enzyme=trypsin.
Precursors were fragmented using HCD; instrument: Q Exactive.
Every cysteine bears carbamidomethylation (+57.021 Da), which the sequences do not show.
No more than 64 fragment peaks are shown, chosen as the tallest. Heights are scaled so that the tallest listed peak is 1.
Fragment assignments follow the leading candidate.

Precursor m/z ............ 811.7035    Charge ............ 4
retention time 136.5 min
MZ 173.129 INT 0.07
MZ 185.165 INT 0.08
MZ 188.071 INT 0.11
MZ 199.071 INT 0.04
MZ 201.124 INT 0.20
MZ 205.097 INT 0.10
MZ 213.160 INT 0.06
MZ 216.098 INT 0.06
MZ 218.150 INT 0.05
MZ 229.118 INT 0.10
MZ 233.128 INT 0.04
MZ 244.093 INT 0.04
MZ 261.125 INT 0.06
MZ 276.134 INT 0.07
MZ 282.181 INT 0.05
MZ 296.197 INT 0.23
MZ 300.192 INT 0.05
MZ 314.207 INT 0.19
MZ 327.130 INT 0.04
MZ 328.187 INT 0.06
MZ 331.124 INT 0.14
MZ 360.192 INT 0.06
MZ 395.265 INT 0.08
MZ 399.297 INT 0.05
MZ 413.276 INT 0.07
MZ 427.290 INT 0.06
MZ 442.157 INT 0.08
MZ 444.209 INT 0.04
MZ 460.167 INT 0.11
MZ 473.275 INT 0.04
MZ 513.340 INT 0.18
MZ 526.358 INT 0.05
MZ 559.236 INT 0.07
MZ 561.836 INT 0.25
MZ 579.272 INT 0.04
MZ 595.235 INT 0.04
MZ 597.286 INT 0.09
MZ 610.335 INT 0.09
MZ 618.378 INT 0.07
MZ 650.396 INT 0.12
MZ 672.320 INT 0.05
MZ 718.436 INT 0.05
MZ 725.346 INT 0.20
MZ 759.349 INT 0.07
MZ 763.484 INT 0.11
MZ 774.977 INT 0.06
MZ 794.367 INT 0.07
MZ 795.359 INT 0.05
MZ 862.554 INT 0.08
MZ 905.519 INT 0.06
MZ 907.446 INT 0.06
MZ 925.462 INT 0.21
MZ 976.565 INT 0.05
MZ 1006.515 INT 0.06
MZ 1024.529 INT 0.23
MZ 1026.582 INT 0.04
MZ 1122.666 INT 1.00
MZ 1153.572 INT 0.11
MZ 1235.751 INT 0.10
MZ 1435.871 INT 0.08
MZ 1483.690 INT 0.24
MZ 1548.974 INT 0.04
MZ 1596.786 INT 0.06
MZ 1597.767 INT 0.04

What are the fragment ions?
y2+ +AK at 218.150; y5+ +PVV at 513.340; y6+ +H at 650.396; y7+ +L at 763.484; y8+ +V at 862.554; y10+ +PY at 1122.666; y10++ at 561.836; y11+ +L at 1235.751; y11++ at 618.378; y13+ +SL at 1435.871; y13++ at 718.436; y14++ +I at 774.977; b5+ at 597.286; b6+ +Q at 725.346; b8+ +SL at 925.462; b9+ +V at 1024.529; b10+ +E at 1153.572; b13+ +SQD at 1483.690; b14+ +L at 1596.786; y2-NH3+ at 201.124; y3-NH3+ at 300.192; b5-H2O+ at 579.272; b7-H2O+ at 794.367; b7-NH3+ at 795.359; b8-H2O+ at 907.446; b9-H2O+ at 1006.515; internal-LV-CO at 185.165; internal-LV at 213.160; internal-QS at 216.098; internal-VE at 229.118; internal-PY-CO at 233.128; internal-QD at 244.093; internal-PY at 261.125; internal-PVV at 296.197; internal-ISL at 314.207; internal-DLV at 328.187; internal-SQD at 331.124; internal-PYV at 360.192; internal-LVIS at 413.276; internal-ISLL at 427.290; internal-VESQ at 444.209; internal-ESQD at 460.167; internal-LPYV at 473.275; internal-PYVLH at 610.335

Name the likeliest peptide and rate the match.
[Gln->pyro-Glu]-QEDKLQSLVESQDLVISLLPYVLHPVVAK, probability 0.99

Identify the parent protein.
Alpha-aminoadipic semialdehyde synthase, mitochondrial (Aass, A2VCW9), residues 536 to 564; it is shared, with other genes numbering 1.

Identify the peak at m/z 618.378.
The peak at m/z 618.378 is the ion y11++, which here means the last 11 residues (LPYVLHPVVAK), charge 2+.

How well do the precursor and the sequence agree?
Theoretical m/z = 811.7023, thus error = +1.4 ppm.